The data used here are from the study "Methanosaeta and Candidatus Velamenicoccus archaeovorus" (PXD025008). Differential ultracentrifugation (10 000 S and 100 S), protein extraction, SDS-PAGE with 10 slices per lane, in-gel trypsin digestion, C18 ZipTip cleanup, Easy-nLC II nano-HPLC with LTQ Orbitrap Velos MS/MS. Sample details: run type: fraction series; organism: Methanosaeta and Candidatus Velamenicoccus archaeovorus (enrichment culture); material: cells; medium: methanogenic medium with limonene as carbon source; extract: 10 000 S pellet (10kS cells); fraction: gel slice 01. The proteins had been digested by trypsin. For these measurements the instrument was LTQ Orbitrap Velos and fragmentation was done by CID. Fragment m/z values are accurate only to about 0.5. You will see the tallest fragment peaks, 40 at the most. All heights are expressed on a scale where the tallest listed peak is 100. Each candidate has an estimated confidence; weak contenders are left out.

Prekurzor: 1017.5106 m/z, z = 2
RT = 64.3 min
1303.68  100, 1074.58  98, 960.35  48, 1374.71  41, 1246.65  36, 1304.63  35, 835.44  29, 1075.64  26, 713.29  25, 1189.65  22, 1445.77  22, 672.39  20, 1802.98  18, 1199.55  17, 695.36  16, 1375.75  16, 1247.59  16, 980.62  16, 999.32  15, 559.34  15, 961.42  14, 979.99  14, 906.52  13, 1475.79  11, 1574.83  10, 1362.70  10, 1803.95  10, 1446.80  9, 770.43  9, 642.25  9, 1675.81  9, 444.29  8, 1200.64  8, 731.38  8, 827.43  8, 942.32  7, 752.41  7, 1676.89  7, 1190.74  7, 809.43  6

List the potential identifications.
TGTVTEAAGGDPAAYLDLVRG (secure, 99%)

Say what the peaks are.
ion	m/z
y13	1303.68
y10	1074.58
b11	960.35
y14	1374.71
y12	1246.65
y13 M+1	1304.63
y7	835.44
y10 M+1	1075.64
b8-H2O	713.29
y11	1189.65
y15	1445.77
y6	672.39
b19	1802.98
b14	1199.55
y14 M+1	1375.75
y12 M+1	1247.59
y5	559.34
b11 M+1	961.42
b20++	979.99
y8	906.52
b16	1475.79
y16	1574.83
b15	1362.70
b19 M+1	1803.95
y15 M+1	1446.80
b9-H2O	770.43
b7-H2O	642.25
y17	1675.81
y4	444.29
b14 M+1	1200.64
b8	731.38
b10-H2O	827.43
b11-H2O	942.32
y17 M+1	1676.89
y11 M+1	1190.74

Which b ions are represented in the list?
b8, b11, b14, b15, b16, b19 and b20.

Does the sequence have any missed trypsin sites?
Uncut after R20; total 1.

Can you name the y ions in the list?
y4, y5, y6, y7, y8, y10, y11, y12, y13, y14, y15, y16 and y17.